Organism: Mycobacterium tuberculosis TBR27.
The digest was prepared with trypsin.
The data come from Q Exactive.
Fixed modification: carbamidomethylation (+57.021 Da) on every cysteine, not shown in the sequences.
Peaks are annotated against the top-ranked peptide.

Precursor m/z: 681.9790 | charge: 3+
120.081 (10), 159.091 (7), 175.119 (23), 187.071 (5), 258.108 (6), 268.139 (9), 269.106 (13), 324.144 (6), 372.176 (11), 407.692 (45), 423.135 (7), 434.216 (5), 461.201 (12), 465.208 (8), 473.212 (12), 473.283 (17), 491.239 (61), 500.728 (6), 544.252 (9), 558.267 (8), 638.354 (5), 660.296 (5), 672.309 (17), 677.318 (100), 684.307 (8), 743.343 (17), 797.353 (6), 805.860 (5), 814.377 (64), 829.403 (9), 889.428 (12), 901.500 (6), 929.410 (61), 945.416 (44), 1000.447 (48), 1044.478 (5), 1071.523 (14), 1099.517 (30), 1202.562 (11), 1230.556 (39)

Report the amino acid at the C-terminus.
The residue is arginine (R).

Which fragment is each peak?
175.119 y1 +R; 434.216 y3 +MQ; 491.239 y4 +G; 677.318 y5 +W; 945.416 y7 +MH; 473.212 y7^2; 1044.478 y8 +V; 558.267 y9^2 +A; 268.139 b2 +[-17.0265]-QR; 544.252 b4 +FE; 672.309 b5 +Q; 743.343 b6 +A; 372.176 b6^2; 814.377 b7 +A; 407.692 b7^2; 929.410 b8 +D; 465.208 b8^2; 1000.447 b9 +A; 500.728 b9^2; 1099.517 b10 +V; 1230.556 b11 +M; 684.307 b12^2 +H; 805.860 b14^2 +WG; 660.296 y5-17; 797.353 b7-17; 1071.523 a10; 1202.562 a11; 187.071 internal AD; 258.108 internal EQ; 269.106 internal MH; 324.144 internal HW; 120.081 immonium F; 159.091 immonium W

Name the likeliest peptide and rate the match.
[-17.0265]-QRFEQAADAVMHWGMQR, very strong

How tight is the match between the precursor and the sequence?
The m/z calculates to 681.9807, so the error is -2.5 ppm.

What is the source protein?
DUF1990 family protein (A4S10_02742, A0A045IHF3), residues 42 to 58; number of other genes with the same peptide: 2.

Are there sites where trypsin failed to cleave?
1 found, after R2.